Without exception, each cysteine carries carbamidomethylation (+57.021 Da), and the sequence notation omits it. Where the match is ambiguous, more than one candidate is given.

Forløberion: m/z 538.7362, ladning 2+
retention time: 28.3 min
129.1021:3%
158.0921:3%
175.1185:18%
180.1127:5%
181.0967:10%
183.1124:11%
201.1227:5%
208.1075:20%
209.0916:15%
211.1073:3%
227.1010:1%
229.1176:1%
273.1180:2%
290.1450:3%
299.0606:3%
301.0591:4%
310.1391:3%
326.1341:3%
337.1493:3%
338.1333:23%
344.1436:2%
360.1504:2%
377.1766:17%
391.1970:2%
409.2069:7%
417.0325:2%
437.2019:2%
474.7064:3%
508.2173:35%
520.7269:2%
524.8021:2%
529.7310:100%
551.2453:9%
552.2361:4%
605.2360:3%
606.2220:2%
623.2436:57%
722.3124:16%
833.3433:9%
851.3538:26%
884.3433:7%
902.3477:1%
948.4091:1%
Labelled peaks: 175.1185 is y1 +R, 290.1450 is y2 +D, 377.1766 is y3 +S, 508.2173 is y4 +M, 623.2436 is y5 +D, 722.3124 is y6 +V, 851.3538 is y7 +E, 948.4091 is y8 +P, 474.7064 is y8 2+, 902.3477 is b8, 158.0921 is y1-NH3, 273.1180 is y2-NH3, 360.1504 is y3-NH3, 605.2360 is y5-H2O, 606.2220 is y5-NH3, 833.3433 is y7-H2O, 208.1075 is b2-H2O, 209.0916 is b2-NH3, 337.1493 is b3-H2O, 338.1333 is b3-NH3, 437.2019 is b4-NH3, 551.2453 is b5-H2O, 884.3433 is b8-H2O, 529.7310 is precursor-H2O 2+, 201.1227 is EV-CO internal, 211.1073 is EV-H2O internal, 227.1010 is PE internal, 229.1176 is EV internal, 326.1341 is EVD-H2O internal, 344.1436 is EVD internal
First choice: QPEVDMSDR, probability 0.99
Modified residues: none; Elemental formula: C42H69N13O18S; Calculated monoisotopic mass: 1075.4604 Da; Error: -2.4 ppm; Intensity explained: 87%; Bond coverage: 8 of 8; Protein: Ras suppressor protein 1 (RSU1, Q15404); Organism: Homo sapiens; Precursor neutral mass: 1075.458 Da; Stretches of unproven order: none

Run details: This sample is of Homo sapiens origin. The fragments were produced by HCD.